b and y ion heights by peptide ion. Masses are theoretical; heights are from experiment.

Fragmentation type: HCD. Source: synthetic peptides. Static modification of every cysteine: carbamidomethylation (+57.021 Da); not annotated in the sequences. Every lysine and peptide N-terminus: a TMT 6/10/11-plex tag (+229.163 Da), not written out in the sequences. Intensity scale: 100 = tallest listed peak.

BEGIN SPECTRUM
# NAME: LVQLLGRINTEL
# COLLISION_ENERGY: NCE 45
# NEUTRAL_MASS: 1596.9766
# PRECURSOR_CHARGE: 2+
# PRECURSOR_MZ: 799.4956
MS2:
132.102 | 4% = y1
343.254 | 100% = b1
442.323 | 59% = b2
505.340 | 7% = b7^2+
570.381 | 97% = b3
683.465 | 57% = b4
745.420 | 3% = y6
796.549 | 18% = b5
802.442 | 12% = y7
853.571 | 11% = b6
915.526 | 11% = y8
1028.610 | 5% = y9
1156.668 | 6% = y10
1255.737 | 12% = y11
END SPECTRUM

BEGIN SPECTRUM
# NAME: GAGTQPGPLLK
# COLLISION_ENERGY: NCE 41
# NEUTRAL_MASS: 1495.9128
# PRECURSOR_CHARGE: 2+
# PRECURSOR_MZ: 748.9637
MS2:
287.192 | 30% = b1
358.229 | 34% = b2
376.276 | 100% = y1
415.250 | 39% = b3
489.360 | 41% = y2
516.298 | 58% = b4
602.444 | 8% = y3
644.357 | 93% = b5
699.497 | 32% = y4
756.518 | 20% = y5
798.431 | 30% = b7
853.571 | 71% = y6
1008.568 | 8% = b9
END SPECTRUM

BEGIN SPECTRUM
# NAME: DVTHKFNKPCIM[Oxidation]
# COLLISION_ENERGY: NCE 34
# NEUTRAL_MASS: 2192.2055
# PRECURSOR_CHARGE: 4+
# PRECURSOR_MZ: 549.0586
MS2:
166.053 | 26% = y1
279.137 | 12% = y2
341.690 | 13% = b4^2+
345.197 | 14% = b1
347.215 | 21% = b5^3+
396.238 | 7% = b6^3+
434.252 | 22% = b7^3+
439.168 | 3% = y3
444.266 | 8% = b2
520.319 | 10% = b5^2+
536.221 | 16% = y4
545.313 | 20% = b3
553.338 | 100% = b8^3+
585.689 | 3% = b9^3+
593.853 | 3% = b6^2+
639.032 | 25% = b10^3+
650.874 | 13% = b7^2+
676.727 | 4% = b11^3+
682.372 | 3% = b4
756.428 | 2% = y8^2+
829.503 | 1% = b8^2+
END SPECTRUM

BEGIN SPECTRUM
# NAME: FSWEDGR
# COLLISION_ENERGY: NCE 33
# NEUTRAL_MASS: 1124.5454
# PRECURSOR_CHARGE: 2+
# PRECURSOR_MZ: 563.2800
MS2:
175.119 | 6% = y1
232.140 | 100% = y2
347.167 | 9% = y3
377.239 | 9% = b1
464.271 | 7% = b2
476.210 | 1% = y4
650.350 | 6% = b3
662.289 | 2% = y5
749.321 | 5% = y6
779.393 | 9% = b4
894.419 | 37% = b5
951.441 | 3% = b6
END SPECTRUM